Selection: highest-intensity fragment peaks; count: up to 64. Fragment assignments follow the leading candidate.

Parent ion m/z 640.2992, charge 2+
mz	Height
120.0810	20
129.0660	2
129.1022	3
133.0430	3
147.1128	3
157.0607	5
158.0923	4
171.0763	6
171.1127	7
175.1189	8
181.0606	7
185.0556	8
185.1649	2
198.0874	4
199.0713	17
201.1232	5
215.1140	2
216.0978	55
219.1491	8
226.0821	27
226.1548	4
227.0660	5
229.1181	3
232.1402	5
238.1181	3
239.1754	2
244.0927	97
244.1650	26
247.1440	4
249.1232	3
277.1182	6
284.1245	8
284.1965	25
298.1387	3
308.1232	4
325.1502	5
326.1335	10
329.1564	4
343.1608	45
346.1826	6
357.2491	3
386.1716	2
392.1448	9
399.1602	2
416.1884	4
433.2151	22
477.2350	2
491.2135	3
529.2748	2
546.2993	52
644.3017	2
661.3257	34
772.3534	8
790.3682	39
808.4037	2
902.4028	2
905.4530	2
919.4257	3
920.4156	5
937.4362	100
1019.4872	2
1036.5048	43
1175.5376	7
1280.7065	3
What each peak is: 175.12: y_1 +R; 232.14: y_2 +G; 346.18: y_3 +N; 433.22: y_4 +S; 546.30: y_5 +I; 661.33: y_6 +D; 790.37: y_7 +E; 937.44: y_8 +F; 1036.50: y_9 +V; 244.09: b_2 +NE; 343.16: b_3 +V; 158.09: y_1-NH3; 215.11: y_2-NH3; 329.16: y_3-NH3; 416.19: y_4-NH3; 529.27: y_5-NH3; 644.30: y_6-NH3; 772.35: y_7-H2O; 919.43: y_8-H2O; 920.42: y_8-NH3; 1019.49: y_9-NH3; 226.08: b_2-H2O; 227.07: b_2-NH3; 325.15: b_3-H2O; 326.13: b_3-NH3; 216.10: a_2; 201.12: internal IS; 219.15: internal VF-CO; 229.12: internal EV; 247.14: internal VF; 249.12: internal FE-CO; 277.12: internal FE; 392.14: internal FED; 491.21: internal VFED; 120.08: F immonium
Interpretation: NEVFEDISNGR - 99%
Formula: C53H82N16O21
Monoisotopic mass: 1278.5840 Da
Explained intensity: 80%
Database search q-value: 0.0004
Measured neutral mass: 1278.584 Da
Order taken from the database: N1-E2

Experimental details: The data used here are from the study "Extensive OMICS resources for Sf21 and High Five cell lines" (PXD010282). Species listed for the study: Spodoptera frugiperda and Trichoplusia ni. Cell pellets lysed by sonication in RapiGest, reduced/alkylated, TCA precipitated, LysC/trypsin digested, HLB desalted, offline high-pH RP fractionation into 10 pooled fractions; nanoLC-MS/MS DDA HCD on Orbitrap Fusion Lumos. Sample details: strain: Sf21; material: cells; extract: tryptic peptides, high pH reversed-phase prefractionated; method: MaxQuant Andromeda peak list, HCD FTMS. Proteolysis: trypsin. Fragment m/z values are singly charged equivalents where a charge could be assigned, and as recorded otherwise.